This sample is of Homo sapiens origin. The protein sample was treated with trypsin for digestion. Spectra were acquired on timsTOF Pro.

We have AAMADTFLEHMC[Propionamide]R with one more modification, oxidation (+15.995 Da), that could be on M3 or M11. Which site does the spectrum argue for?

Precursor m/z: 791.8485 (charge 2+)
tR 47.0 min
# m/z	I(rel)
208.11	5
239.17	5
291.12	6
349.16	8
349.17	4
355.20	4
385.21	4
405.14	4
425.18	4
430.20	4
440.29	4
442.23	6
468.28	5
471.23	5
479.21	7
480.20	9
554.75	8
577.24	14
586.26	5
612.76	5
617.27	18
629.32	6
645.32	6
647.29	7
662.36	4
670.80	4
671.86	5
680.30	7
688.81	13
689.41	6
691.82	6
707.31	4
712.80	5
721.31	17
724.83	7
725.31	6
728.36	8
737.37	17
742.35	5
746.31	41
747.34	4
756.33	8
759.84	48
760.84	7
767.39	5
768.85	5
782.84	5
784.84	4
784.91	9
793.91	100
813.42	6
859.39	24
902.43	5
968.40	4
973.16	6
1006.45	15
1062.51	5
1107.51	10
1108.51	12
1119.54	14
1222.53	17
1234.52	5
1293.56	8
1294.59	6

The observation of y4 at 617.27, y5 at 746.31 and y6 at 859.39 is consistent with M3 and inconsistent with M11. The peptide is AAM[Oxidation]ADTFLEHMC[Propionamide]R, with the modification on M3.

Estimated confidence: 99%
Fragment assignments: y2 (349.16), internal AM[Oxidation]AD (405.14), y6++ (430.20), y3 (480.20), b6 (577.24), y4 (617.27), y10++ (647.29), y5 (746.31), y12++ (756.33), precursor-CH4SO++ (759.84), precursor-H2O++ (782.84), y6 (859.39), y7 (1006.45), y8 (1107.51), y8 isotope (1108.51), y9 (1222.53), b11 (1234.52), y10 (1293.56)